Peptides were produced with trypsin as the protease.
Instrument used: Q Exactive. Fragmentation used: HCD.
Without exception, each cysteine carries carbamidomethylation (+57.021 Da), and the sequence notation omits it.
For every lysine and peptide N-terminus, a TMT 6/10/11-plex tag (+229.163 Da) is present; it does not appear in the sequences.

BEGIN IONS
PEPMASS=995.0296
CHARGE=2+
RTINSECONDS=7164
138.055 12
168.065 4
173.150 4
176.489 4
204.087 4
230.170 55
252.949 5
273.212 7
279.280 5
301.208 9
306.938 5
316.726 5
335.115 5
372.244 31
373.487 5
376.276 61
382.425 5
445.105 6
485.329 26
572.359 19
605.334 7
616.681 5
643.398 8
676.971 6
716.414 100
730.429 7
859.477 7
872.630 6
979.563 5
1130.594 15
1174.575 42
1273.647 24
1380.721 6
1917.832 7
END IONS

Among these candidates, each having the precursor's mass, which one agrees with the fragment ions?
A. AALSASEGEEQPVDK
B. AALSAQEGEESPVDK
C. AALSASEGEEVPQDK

Answer: C
Match counts for b and y ions: 10 for A, 6 for B and 12 for C.

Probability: 99%
Peaks accounted for: 716.414 is y4, 376.276 is y1, 230.170 is whole tag, 1174.575 is b10, 372.244 is b2, 485.329 is b3, 1273.647 is b11, 572.359 is b4, 1130.594 is y8, 301.208 is b1, 643.398 is b5, 730.429 is b6, 273.212 is a1, 859.477 is b7